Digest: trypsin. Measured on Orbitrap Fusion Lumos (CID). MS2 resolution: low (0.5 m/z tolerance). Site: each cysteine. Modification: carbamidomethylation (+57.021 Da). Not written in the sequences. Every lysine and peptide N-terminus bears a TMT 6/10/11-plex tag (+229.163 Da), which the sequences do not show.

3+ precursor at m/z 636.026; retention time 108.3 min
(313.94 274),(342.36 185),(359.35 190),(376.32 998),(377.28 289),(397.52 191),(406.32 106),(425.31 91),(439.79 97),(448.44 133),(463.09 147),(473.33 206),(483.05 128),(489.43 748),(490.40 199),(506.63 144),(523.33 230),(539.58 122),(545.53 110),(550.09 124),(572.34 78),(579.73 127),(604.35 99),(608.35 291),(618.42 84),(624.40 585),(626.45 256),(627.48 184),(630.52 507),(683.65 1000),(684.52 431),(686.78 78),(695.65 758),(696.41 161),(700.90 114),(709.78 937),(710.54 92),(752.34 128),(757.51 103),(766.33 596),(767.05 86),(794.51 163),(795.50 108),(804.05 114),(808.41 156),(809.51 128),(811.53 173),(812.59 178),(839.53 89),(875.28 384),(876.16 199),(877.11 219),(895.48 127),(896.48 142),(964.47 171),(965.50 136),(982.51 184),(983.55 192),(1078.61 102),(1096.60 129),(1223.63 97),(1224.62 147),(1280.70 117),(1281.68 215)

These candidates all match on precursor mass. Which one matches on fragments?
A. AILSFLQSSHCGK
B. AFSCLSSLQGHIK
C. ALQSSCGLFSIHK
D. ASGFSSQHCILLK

Answer: B

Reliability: 99%
Explained peaks:
y3++	313.94
y4++	342.36
y1+	376.32
y1+ 13C	377.28
y5++	406.32
b6++ or b2+	448.44
y6++	463.09
y2+	489.43
y2+ 13C	490.40
y7++	506.63
y8++	550.09
y3+	626.45
y4+	683.65
y4+ 13C	684.52
y10++	686.78
b11++	709.78
b12++	766.33
y5-NH3+ or y12-H2O++	794.51
b5+	808.41
y5+	811.53
b6+	895.48
b7+	982.51
b9+	1223.63
b10+	1280.70